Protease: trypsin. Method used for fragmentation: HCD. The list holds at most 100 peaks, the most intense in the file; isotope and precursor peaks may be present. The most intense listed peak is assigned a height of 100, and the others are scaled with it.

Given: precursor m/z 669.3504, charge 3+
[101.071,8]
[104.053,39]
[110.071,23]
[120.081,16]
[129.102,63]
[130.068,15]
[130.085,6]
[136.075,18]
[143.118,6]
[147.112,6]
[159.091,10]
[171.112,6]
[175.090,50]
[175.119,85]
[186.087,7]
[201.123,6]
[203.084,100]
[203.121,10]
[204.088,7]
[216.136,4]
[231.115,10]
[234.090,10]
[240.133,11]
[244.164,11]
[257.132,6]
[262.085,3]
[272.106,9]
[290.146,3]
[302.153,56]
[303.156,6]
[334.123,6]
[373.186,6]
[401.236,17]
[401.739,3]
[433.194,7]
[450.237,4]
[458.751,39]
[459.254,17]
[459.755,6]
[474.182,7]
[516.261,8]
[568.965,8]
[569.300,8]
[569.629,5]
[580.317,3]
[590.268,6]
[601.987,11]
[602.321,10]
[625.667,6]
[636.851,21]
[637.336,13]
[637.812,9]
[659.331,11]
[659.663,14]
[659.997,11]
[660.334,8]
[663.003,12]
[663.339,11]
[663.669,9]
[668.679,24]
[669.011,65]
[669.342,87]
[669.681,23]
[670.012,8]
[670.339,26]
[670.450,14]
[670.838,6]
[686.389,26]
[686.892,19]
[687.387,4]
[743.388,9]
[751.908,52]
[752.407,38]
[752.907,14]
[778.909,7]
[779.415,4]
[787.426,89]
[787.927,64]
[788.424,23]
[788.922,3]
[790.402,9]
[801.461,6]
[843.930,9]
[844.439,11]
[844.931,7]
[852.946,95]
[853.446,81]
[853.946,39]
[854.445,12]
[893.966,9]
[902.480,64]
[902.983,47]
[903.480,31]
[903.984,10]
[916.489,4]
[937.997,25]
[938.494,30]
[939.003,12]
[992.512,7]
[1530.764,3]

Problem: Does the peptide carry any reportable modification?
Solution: None to report.

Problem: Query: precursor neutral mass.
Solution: 2005.029 Da, from (m/z − 1.00728) × 3.

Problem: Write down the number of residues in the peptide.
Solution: It contains 17 residues.

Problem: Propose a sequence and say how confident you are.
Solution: MAVMAMVIKDDRLNKDR - very strong

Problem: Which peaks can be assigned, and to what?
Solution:
175.119,y1 +R
290.146,y2 +D
801.461,y6
401.236,y6^2+
916.489,y7 +D
458.751,y7^2+
516.261,y8^2+ +D
580.317,y9^2+ +K
636.851,y10^2+ +I
686.389,y11^2+ +V
751.908,y12^2+ +M
787.426,y13^2+ +A
852.946,y14^2+ +M
568.965,y14^3+
902.480,y15^2+ +V
601.987,y15^3+
937.997,y16^2+ +A
625.667,y16^3+
203.084,b2 +MA
302.153,b3 +V
433.194,b4 +M
450.237,y7-NH3^2+
743.388,y12-NH3^2+
778.909,y13-NH3^2+
843.930,y14-H2O^2+
844.439,y14-NH3^2+
893.966,y15-NH3^2+
175.090,a2
143.118,int. AV-CO
171.112,int. AV
203.121,int. VM-CO
231.115,int. VM
334.123,int. MAM
104.053,imm. M
204.088,b2 isotope
303.156,b3 isotope
401.739,y6^2+ isotope
459.254,y7^2+ isotope
459.755,y7^2+ 2nd isotope
569.300,y14^3+ isotope
569.629,y14^3+ 2nd isotope
602.321,y15^3+ isotope
686.892,y11^2+ isotope
752.407,y12^2+ isotope
752.907,y12^2+ 2nd isotope
779.415,y13-NH3^2+ isotope
787.927,y13^2+ isotope
788.424,y13^2+ 2nd isotope
788.922,y13^2+ 3rd isotope
853.446,y14^2+ isotope
853.946,y14^2+ 2nd isotope
854.445,y14^2+ 3rd isotope
902.983,y15^2+ isotope
903.480,y15^2+ 2nd isotope
903.984,y15^2+ 3rd isotope
938.494,y16^2+ isotope
939.003,y16^2+ 2nd isotope